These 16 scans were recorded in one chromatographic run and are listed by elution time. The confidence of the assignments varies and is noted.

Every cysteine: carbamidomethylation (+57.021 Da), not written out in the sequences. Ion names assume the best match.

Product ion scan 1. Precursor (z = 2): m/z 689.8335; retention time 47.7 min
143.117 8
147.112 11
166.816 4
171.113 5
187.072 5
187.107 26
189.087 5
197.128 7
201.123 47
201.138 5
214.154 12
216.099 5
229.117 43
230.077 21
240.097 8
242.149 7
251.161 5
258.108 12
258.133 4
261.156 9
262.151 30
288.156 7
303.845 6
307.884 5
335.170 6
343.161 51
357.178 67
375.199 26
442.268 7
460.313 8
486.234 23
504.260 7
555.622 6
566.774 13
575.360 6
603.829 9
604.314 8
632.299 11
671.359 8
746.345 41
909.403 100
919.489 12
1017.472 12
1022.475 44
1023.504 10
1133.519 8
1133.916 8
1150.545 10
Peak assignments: 147.112 [y1] | 201.123 [a2] | 214.154 [int. QI-CO] | 229.117 [b2] | 240.097 [int. EQ-H2O] | 242.149 [int. QI] | 258.108 [int. EQ] | 261.156 [y2] | 357.178 [b3] | 375.199 [y3] | 486.234 [y4-NH3] | 566.774 [y9-H2O++] | 632.299 [y5] | 746.345 [y6] | 909.403 [y7] | 1022.475 [y8] | 1133.519 [y9-NH3] | 1150.545 [y9]
Call: VEQIYNEQNNK - 99%
Calculated mass: 1377.6525 Da
Precursor mass error: -0.0 ppm
Explained intensity: 62%

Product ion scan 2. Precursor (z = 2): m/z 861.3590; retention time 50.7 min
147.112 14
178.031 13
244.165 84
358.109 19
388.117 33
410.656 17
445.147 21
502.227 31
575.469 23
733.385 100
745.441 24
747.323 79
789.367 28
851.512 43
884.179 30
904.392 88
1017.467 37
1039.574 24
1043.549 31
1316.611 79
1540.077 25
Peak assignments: 147.112 [y1] | 244.165 [y2] | 388.117 [b3-H2O] | 445.147 [b4-H2O] | 789.367 [y7] | 904.392 [y8] | 1017.467 [y9] | 1316.611 [y13]
Call: EEM[+15.9949]GGGQIDEETGEPK - 90%
Calculated mass: 1720.7098 Da
Precursor mass error: -3.7 ppm
Explained intensity: 45%
From protein: Uncharacterized protein (Bd3010, Q6MIY4)
Species: Bdellovibrio bacteriovorus

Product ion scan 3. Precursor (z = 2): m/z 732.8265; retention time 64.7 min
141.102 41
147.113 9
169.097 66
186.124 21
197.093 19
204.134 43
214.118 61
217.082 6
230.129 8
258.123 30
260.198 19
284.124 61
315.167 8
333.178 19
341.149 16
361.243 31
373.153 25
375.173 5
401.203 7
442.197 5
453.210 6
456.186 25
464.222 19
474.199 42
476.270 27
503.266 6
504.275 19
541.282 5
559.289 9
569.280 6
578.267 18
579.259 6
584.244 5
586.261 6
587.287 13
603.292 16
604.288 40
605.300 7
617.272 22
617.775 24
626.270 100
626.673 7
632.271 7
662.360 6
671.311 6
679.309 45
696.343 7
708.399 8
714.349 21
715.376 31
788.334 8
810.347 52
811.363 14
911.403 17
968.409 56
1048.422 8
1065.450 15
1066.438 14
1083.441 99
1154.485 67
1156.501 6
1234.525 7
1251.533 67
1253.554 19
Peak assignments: 141.102 [int. PA-CO] | 147.113 [y1] | 169.097 [int. PA] | 186.124 [a2] | 197.093 [b2-NH3] | 204.134 [y2] | 214.118 [b2] | 284.124 [int. PAD] | 315.167 [y3-H2O] | 333.178 [y3] | 464.222 [y4] | 578.267 [y5] | 617.272 [y12-H2O++] | 617.775 [y12-H2O++ iso1] | 626.270 [y12++] | 679.309 [y6] | 810.347 [y7] | 911.403 [y8] | 968.409 [y9] | 1065.450 [y10-H2O] | 1083.441 [y10] | 1154.485 [y11] | 1234.525 [y12-NH3] | 1251.533 [y12]
Call: VNPADGTMTNMEGK - 99%
Calculated mass: 1463.6385 Da
Precursor mass error: -0.0 ppm
Explained intensity: 63%

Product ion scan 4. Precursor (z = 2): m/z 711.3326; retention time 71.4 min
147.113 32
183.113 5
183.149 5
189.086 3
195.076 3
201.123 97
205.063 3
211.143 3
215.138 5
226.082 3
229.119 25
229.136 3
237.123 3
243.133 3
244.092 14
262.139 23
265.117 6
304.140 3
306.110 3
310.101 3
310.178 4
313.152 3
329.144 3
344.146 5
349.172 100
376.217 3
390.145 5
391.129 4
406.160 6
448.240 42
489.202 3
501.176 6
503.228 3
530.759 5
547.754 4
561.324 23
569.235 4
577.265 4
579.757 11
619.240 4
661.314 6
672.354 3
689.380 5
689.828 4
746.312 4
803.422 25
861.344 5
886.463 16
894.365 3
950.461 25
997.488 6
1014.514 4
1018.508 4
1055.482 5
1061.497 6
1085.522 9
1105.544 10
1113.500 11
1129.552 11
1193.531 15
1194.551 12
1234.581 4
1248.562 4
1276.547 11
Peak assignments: 147.113 [y1] | 201.123 [a2] | 229.119 [b2] | 244.092 [int. DQ] | 262.139 [y2] | 344.146 [b3] | 349.172 [y3] | 390.145 [int. QM[+15.9949]N] | 391.129 [int. DQM[+15.9949]] | 448.240 [y4] | 503.228 [int. M[+15.9949]NQL] | 530.759 [y9-H2O++] | 561.324 [y5] | 619.240 [b5] | 672.354 [y6-NH3] | 689.380 [y6] | 803.422 [y7] | 861.344 [b7] | 886.463 [y8-CH4SO] | 950.461 [y8] | 1055.482 [b9-H2O] | 1061.497 [y9-NH3] | 1129.552 [y10-CH4SO]
Call: DLDQM[+15.9949]NQLVSDK - 99%
Calculated mass: 1420.6504 Da
Precursor mass error: +0.2 ppm
Explained intensity: 70%
From protein: Uncharacterized protein (B9G79_14555, A0A1Z3NB43)
Species: Bdellovibrio bacteriovorus

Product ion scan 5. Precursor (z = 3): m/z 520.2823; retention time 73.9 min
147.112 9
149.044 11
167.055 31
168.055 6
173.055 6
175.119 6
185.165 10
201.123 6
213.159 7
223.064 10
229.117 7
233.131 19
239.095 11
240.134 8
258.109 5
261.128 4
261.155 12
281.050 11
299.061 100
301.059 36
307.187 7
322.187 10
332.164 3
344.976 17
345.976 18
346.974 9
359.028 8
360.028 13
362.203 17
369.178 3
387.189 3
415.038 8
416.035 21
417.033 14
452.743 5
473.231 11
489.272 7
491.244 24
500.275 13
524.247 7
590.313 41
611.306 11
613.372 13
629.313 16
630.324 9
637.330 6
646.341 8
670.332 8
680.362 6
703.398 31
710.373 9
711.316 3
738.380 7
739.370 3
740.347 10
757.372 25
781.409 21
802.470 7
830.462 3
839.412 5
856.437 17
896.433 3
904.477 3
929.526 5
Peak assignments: 147.112 [y1] | 240.134 [b2-H2O] | 261.155 [y2] | 362.203 [y3] | 369.178 [b3-H2O] | 387.189 [b3] | 473.231 [y4-H2O] | 491.244 [y4] | 500.275 [b4] | 590.313 [y5] | 611.306 [b5-H2O] | 629.313 [b5] | 703.398 [y6] | 740.347 [b6-NH3] | 757.372 [b6] | 802.470 [y7] | 839.412 [b7-NH3] | 856.437 [b7]
Call: KEEIEQVLVETNK - 99%
Calculated mass: 1557.8250 Da
Precursor mass error: +0.0 ppm
Explained intensity: 33%
From protein: Uncharacterized protein (Bd2795, Q6MJI2)
Species: Bdellovibrio bacteriovorus

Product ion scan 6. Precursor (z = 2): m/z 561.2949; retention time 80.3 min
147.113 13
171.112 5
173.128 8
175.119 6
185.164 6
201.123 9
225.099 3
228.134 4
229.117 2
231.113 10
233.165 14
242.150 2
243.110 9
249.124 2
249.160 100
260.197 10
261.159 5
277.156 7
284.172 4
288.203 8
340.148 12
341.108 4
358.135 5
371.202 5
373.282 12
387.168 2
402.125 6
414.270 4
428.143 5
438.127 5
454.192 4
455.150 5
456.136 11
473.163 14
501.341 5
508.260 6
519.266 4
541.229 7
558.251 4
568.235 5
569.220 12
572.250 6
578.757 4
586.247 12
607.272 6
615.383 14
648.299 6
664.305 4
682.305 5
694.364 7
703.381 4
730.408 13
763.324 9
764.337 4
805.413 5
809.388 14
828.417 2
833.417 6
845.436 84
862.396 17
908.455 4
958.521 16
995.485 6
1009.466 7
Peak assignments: 147.113 [y1] | 201.123 [int. ID-CO] | 229.117 [int. ID] | 242.150 [int. GAL] | 243.110 [int. NGA] | 249.160 [a2] | 260.197 [y2] | 277.156 [b2] | 358.135 [int. DNGA] | 373.282 [y3] | 402.125 [int. DDNG] | 501.341 [y5] | 615.383 [y6] | 730.408 [y7] | 828.417 [y8-NH3] | 845.436 [y8] | 862.396 [b8] | 958.521 [y9]
Call: YIDDNGALLK - 99%
Calculated mass: 1120.5764 Da
Precursor mass error: -1.1 ppm
Explained intensity: 53%
From protein: D-alanine--D-alanine ligase (ddl, Q6MQ94)
Species: Bdellovibrio bacteriovorus

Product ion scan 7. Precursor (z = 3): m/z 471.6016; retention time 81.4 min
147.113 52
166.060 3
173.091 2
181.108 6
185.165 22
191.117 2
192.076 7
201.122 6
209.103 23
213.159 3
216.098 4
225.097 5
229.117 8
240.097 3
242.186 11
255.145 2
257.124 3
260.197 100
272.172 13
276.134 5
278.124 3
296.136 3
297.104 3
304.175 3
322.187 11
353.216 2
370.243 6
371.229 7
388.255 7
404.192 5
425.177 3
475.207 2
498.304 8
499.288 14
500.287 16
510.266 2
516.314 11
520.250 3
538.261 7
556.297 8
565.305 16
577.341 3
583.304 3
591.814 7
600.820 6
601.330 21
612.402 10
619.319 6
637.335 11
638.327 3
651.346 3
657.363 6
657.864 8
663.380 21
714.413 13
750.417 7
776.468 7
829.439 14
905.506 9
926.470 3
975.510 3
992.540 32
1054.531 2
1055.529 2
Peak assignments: 147.113 [y1] | 181.108 [int. AH-CO] | 185.165 [a2] | 209.103 [int. AH] | 213.159 [b2] | 225.097 [int. HS] | 242.186 [y2-H2O] | 257.124 [int. QQ] | 260.197 [y2] | 276.134 [int. FQ] | 278.124 [int. AHS-H2O] | 296.136 [int. AHS] | 322.187 [int. LAH] | 370.243 [y3-H2O] | 371.229 [y3-NH3] | 388.255 [y3] | 404.192 [int. FQQ] | 425.177 [int. AHSE] | 498.304 [y4-H2O] | 499.288 [y4-NH3] | 516.314 [y4] | 556.297 [y9-H2O++] | 565.305 [y9++] | 591.814 [y10-H2O++] | 600.820 [y10++] | 619.319 [b6-H2O] | 637.335 [b6] | 657.363 [y11++] | 657.864 [y11++ iso1] | 663.380 [y5] | 750.417 [b7] | 776.468 [y6] | 905.506 [y7] | 975.510 [y8-NH3] | 992.540 [y8]
Call: VLAHSELFQQLK - 99%
Calculated mass: 1411.7823 Da
Precursor mass error: +0.4 ppm
Explained intensity: 73%
From protein: ADP-heptose--LPS heptosyltransferase II (B9G79_11320, A0A1Z3N9H3)
Species: Bdellovibrio bacteriovorus

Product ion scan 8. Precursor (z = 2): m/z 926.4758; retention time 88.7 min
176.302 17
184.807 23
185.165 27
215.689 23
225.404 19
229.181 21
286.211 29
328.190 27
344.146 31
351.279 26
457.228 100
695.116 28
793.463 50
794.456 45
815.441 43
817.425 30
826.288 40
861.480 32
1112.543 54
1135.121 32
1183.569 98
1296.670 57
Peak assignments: 185.165 [a2] | 328.190 [b3] | 344.146 [int. VDE] | 457.228 [b4] | 793.463 [b8-H2O] | 1112.543 [y10] | 1183.569 [y11] | 1296.670 [y12]
Call: LVDEVLAANAQTVEDHK - 90%
Calculated mass: 1850.9374 Da
Precursor mass error: -0.2 ppm
Explained intensity: 52%
From protein: Aspartyl/glutamyl-tRNA(Asn/Gln) amidotransferase subunit B (gatB, P61341)
Species: Bdellovibrio bacteriovorus

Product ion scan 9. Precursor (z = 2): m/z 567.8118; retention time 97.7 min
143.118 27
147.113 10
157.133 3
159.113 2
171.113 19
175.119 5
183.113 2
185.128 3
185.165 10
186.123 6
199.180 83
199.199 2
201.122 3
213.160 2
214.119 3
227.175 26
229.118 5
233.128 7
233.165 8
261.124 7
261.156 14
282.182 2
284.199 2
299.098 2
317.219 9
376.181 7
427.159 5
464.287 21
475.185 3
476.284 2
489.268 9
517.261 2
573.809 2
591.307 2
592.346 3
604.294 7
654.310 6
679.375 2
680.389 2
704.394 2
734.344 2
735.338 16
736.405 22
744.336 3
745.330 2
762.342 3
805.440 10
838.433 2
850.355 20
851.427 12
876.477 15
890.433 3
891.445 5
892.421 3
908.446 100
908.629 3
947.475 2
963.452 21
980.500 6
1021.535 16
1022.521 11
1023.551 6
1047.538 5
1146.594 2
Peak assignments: 147.113 [y1] | 199.180 [a2] | 227.175 [b2] | 284.199 [b3] | 317.219 [y3] | 464.287 [y4] | 592.346 [y5] | 654.310 [b7-NH3] | 679.375 [y6] | 736.405 [y7] | 851.427 [y8] | 890.433 [y9-H2O] | 908.446 [y9] | 1021.535 [y10]
Call: LLGDGSQFGIK - 99%
Calculated mass: 1133.6081 Da
Precursor mass error: +0.9 ppm
Explained intensity: 51%
From protein: Glucose-1-phosphate thymidylyltransferase (B9G79_09735, A0A1Z3N8S6)
Species: Bdellovibrio bacteriovorus
Probable second peptide in the scan: AVLDMDLDGGK/2 at m/z 567.28, with 171.113 [b2] | 261.156 [y3] | 376.181 [y4] | 489.268 [y5] | 604.294 [y6] | 735.338 [y7] | 963.452 [y9]

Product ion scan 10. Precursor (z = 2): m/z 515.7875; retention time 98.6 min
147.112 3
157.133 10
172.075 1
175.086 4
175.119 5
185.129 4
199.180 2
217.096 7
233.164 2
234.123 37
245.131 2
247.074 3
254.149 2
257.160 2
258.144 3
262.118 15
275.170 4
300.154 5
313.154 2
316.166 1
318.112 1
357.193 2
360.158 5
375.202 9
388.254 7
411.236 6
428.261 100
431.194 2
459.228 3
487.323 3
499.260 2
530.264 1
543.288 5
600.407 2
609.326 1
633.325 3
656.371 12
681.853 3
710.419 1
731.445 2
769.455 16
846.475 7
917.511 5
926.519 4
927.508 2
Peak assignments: 175.119 [y1] | 234.123 [a2] | 254.149 [int. PGV] | 257.160 [y2-NH3] | 262.118 [b2] | 357.193 [b3-H2O] | 375.202 [b3] | 411.236 [y4-NH3] | 428.261 [y4] | 543.288 [y5] | 656.371 [y6] | 769.455 [y7]
Call: NFIIDPGVR - 99%
Calculated mass: 1029.5607 Da
Precursor mass error: -0.3 ppm
Explained intensity: 66%

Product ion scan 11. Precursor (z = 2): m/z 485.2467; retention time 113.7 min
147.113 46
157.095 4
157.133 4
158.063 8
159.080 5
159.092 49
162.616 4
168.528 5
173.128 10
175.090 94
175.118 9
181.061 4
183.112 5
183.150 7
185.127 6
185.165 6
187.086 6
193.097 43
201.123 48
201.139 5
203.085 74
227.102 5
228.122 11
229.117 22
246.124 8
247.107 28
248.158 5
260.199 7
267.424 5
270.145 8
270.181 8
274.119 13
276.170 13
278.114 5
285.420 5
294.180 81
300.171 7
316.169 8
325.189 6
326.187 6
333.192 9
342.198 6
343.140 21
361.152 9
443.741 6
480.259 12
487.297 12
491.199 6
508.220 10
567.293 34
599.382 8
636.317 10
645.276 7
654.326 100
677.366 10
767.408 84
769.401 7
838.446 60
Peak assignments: 147.113 [y1] | 157.133 [int. AI-CO] | 159.092 [immonium W] | 173.128 [int. IS-CO] | 175.090 [a2] | 183.112 [int. IS-H2O] | 185.127 [int. AI] | 201.123 [int. IS] | 203.085 [b2] | 246.124 [int. SW-CO] | 274.119 [int. SW] | 276.170 [y2-H2O] | 294.180 [y2] | 316.169 [b3] | 343.140 [int. SSW-H2O] | 361.152 [int. SSW] | 480.259 [y3] | 508.220 [int. SSWF] | 567.293 [y4] | 636.317 [y5-H2O] | 654.326 [y5] | 767.408 [y6] | 838.446 [y7]
Call: MAISSWFK - 99%
Calculated mass: 968.4790 Da
Precursor mass error: -0.1 ppm
Explained intensity: 72%
From protein: Chemotaxis protein (B9G79_15120, A0A1Z3NDL8)
Species: Bdellovibrio bacteriovorus

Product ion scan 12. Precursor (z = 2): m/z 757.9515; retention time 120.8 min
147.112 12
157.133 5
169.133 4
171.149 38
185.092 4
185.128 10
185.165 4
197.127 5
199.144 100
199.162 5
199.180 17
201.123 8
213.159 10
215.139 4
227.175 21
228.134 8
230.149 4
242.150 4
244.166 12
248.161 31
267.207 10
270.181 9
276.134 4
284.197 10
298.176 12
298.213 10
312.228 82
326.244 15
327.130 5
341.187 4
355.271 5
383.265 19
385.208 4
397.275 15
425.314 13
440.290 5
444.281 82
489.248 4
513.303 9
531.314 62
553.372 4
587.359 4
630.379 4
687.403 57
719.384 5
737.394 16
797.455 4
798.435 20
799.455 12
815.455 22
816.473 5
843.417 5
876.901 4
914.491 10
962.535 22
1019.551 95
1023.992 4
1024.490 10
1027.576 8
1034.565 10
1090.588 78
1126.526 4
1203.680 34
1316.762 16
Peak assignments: 147.112 [y1] | 157.133 [int. LA-CO] | 169.133 [int. PV-CO] | 171.149 [a2] | 185.092 [int. SP] | 185.128 [int. LA] | 185.165 [int. VI-CO] | 197.127 [int. PV] | 199.144 [b2] | 199.180 [int. IL-CO] | 201.123 [int. VT] | 213.159 [int. VI] | 227.175 [int. IL] | 230.149 [y2-H2O] | 242.150 [int. LAG] | 248.161 [y2] | 276.134 [int. FQ] | 298.176 [int. PVT] | 298.213 [int. ILA] | 312.228 [b3] | 326.244 [int. VIL] | 385.208 [int. SPVT] | 425.314 [b4] | 444.281 [y4] | 513.303 [y5-H2O] | 531.314 [y5] | 553.372 [b6] | 630.379 [y6] | 687.403 [y7] | 797.455 [y8-H2O] | 798.435 [y8-NH3] | 815.455 [y8] | 962.535 [y9] | 1019.551 [y10] | 1090.588 [y11] | 1203.680 [y12] | 1316.762 [y13]
Call: VVILAGFQGVSPVTK - 99%
Calculated mass: 1513.8868 Da
Precursor mass error: +1.1 ppm
Explained intensity: 82%

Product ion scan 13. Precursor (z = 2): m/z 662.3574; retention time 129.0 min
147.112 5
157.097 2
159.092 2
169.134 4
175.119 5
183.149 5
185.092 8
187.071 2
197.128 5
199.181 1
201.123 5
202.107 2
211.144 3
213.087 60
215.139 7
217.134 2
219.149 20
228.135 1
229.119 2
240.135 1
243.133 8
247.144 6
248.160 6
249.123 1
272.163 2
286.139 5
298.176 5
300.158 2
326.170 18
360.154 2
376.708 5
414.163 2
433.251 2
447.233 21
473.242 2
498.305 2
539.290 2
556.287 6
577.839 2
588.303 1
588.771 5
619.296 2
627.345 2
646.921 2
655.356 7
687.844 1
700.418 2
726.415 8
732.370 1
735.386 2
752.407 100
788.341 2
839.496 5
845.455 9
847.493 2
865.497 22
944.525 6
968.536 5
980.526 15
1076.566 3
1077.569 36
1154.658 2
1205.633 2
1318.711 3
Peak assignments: 169.134 [int. PV-CO] | 175.119 [y1] | 183.149 [int. IP-CO] | 185.092 [int. PD-CO] | 197.128 [int. PV] | 201.123 [int. DI-CO] | 211.144 [int. IP] | 213.087 [int. PD] | 219.149 [a2] | 229.119 [int. DI] | 247.144 [b2] | 326.170 [int. PDI] | 360.154 [int. FPD] | 376.708 [y6++] | 433.251 [y7++] | 473.242 [int. FPDI] | 539.290 [y9++] | 556.287 [y4] | 655.356 [y5] | 735.386 [y6-NH3] | 752.407 [y6] | 865.497 [y7] | 980.526 [y8] | 1077.569 [y9]
Call: VFPDIPVYFAR - 99%
Calculated mass: 1322.7023 Da
Precursor mass error: -1.6 ppm
Explained intensity: 70%
From protein: Metal-dependent hydrolase (B9G79_02915, A0A1Z3N543)
Species: Bdellovibrio bacteriovorus

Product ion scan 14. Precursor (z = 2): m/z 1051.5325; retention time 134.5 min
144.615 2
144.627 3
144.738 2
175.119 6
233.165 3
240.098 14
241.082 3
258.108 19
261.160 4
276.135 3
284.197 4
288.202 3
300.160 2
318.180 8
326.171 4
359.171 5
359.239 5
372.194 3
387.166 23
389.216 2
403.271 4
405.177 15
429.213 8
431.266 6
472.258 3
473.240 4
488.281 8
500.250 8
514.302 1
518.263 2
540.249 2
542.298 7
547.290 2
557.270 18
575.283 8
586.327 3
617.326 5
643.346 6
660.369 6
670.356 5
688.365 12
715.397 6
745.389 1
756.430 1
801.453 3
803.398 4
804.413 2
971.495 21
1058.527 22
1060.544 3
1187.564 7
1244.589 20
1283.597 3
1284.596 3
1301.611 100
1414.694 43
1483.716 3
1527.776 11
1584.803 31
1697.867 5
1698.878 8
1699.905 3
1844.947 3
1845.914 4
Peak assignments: 175.119 [y1] | 233.165 [int. FL-CO] | 240.098 [b2-H2O] | 241.082 [b2-NH3] | 258.108 [b2] | 261.160 [int. FL] | 276.135 [int. QF] | 284.197 [int. LGL] | 288.202 [y2] | 318.180 [int. FLG] | 359.239 [y3] | 387.166 [b3-H2O] | 389.216 [int. QFL] | 405.177 [b3] | 431.266 [int. FLGL] | 488.281 [y4] | 500.250 [b4-H2O] | 518.263 [b4] | 547.290 [a5] | 557.270 [b5-H2O] | 575.283 [b5] | 617.326 [y5] | 660.369 [a6] | 670.356 [b6-H2O] | 688.365 [b6] | 801.453 [b7] | 803.398 [y6] | 971.495 [y8] | 1058.527 [y9] | 1187.564 [y10] | 1244.589 [y11] | 1283.597 [y12-H2O] | 1284.596 [y12-NH3] | 1301.611 [y12] | 1414.694 [y13] | 1527.776 [y14] | 1584.803 [y15] | 1697.867 [y16] | 1698.878 [y16 iso1] | 1844.947 [y17]
Call: EQFLGLIGGESPAWEEALR - 99%
Calculated mass: 2101.0480 Da
Precursor mass error: +1.2 ppm
Explained intensity: 85%
From protein: Flagellar motor switch protein FliG C-terminal domain-containing protein (B9G79_14110, A0A1Z3NB04)
Species: Bdellovibrio bacteriovorus

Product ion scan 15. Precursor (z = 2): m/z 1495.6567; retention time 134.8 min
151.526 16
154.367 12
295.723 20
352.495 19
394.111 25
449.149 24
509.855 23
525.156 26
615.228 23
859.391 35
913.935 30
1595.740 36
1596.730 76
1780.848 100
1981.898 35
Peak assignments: 394.111 [b3] | 525.156 [b4] | 859.391 [y8] | 1595.740 [y14]
Call: M[+15.9949]MDMWLSVNSPSPYEFSLGGSYNSFK - 35%; MM[+15.9949]DMWLSVNSPSPYEFSLGGSYNSFK - 25%; none of these - 40%
These differ only in where the modification sits.

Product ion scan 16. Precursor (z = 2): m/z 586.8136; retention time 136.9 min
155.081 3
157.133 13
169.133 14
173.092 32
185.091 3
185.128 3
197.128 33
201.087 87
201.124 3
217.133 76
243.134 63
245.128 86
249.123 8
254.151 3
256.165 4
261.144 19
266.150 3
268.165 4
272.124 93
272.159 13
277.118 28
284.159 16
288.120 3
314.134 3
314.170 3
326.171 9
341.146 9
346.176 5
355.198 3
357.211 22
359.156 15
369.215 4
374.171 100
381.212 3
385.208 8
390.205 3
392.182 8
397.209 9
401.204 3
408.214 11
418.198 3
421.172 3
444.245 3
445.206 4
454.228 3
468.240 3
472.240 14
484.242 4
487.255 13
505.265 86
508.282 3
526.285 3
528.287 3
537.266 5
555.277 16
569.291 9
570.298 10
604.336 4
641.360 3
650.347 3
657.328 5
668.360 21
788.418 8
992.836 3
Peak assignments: 157.133 [int. AI-CO] | 169.133 [int. PV-CO] | 173.092 [a2] | 185.091 [int. SP] | 185.128 [int. AI] | 197.128 [int. PV] | 201.087 [b2] | 201.124 [int. IS] | 217.133 [int. PF-CO] | 243.134 [y2-H2O] | 245.128 [int. PF] | 249.123 [int. FE-CO] | 254.151 [int. AIS-H2O] | 261.144 [y2] | 266.150 [int. SPV-H2O] | 272.124 [b3] | 272.159 [int. AIS] | 277.118 [int. FE] | 284.159 [int. SPV] | 314.170 [int. EAI] | 357.211 [a4] | 369.215 [int. AISP] | 374.171 [int. PFE] | 381.212 [int. SPVP] | 385.208 [b4] | 390.205 [y3-H2O] | 401.204 [int. EAIS] | 408.214 [y3] | 444.245 [a5] | 454.228 [b5-H2O] | 472.240 [b5] | 487.255 [y4-H2O] | 505.265 [y4] | 569.291 [b6] | 604.336 [y5] | 650.347 [b7-H2O] | 668.360 [b7] | 788.418 [y7]
Call: AEAISPVPFEI - 99%
Calculated mass: 1171.6125 Da
Precursor mass error: +0.1 ppm
Explained intensity: 87%
From protein: Small ribosomal subunit protein bS18 (rpsR, Q6MPB8)
Species: Bdellovibrio bacteriovorus

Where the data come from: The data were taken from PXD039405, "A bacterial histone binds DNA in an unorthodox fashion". Conditions of this sample: organism: Bdellovibrio bacteriovorus; material: cells; extract: whole cell extract; method: Q Exactive, HCD, 120 min gradient. The digestion used trypsin. Tandem mass spectra were obtained by HCD.